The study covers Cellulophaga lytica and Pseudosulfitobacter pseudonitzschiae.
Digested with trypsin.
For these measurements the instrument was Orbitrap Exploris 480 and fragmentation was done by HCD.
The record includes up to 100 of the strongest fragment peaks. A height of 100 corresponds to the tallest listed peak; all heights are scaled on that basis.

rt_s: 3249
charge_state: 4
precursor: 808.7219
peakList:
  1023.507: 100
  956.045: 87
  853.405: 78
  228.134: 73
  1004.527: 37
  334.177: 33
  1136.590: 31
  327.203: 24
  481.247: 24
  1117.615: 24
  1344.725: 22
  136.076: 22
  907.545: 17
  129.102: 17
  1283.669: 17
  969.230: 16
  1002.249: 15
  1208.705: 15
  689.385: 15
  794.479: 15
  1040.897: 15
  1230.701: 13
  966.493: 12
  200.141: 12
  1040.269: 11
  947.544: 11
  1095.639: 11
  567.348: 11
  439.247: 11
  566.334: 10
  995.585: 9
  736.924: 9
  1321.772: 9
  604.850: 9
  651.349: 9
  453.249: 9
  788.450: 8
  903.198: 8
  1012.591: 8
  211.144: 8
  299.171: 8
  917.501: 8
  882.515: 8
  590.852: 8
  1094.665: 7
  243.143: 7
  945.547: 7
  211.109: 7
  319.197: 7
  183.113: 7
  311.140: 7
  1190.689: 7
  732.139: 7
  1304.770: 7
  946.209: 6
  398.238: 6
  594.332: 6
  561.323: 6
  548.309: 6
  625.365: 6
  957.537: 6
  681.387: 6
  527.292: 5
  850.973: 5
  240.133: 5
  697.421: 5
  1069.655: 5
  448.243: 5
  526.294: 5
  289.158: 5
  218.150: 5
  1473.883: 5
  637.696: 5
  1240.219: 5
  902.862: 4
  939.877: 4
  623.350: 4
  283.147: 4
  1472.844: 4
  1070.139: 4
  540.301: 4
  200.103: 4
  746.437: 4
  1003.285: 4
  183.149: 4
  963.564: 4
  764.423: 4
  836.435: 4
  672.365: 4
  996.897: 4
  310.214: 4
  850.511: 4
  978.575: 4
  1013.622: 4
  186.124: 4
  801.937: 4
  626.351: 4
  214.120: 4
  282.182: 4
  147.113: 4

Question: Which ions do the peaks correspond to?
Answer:
y1 +K	147.11
y2 +A	218.15
y3 +T	319.20
y4 +E	448.24
y5 +L	561.32
y6 +Q	689.39
y7 +V	788.45
y8 +E	917.50
y9 +S	1004.53
y10 +I	1117.62
y11 +I	1230.70
y12 +N	1344.73
y13 +K	1472.84
y13(2+)	736.92
y15(2+) +VE	850.97
y17(2+) +PL	956.05
y17(3+)	637.70
y18(2+) +I	1012.59
y24(3+)	902.86
y25(3+) +Q	945.55
y26(3+) +A	969.23
y27(3+) +V	1002.25
y28(3+) +N	1040.27
b2 +IN	228.13
b3 +V	327.20
b4 +A	398.24
b5 +Q	526.29
b6 +V	625.37
b10(2+)	548.31
b11 +L	1208.71
b11(2+)	604.85
b12 +I	1321.77
y1-H2O	129.10
y6-NH3	672.37
y17-NH3(2+)	947.54
b2-NH3	211.11
b8-NH3	836.44
b11-H2O	1190.69
b12-NH3	1304.77
a2	200.14
int(IP-CO)	183.15
int(NV-CO)	186.12
int(AQ)	200.10
int(IP)	211.14
int(NV)	214.12
int(NK)	243.14
int(VAQ)	299.17
int(PLV)	310.21
int(PLVEK)	567.35
y24(3+)+i	903.20

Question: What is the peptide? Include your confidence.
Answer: INVAQVEVNKLIPLVEKNIISEVQLETAK
Est. probability: 99%
Probably mixed in: GLYFIGLPWMYTR (2+), giving b3 334.18, b4 481.25, b5 594.33, b6 651.35, y6 853.41, y7 966.49, y8 1023.51, y9 1136.59, y10 1283.67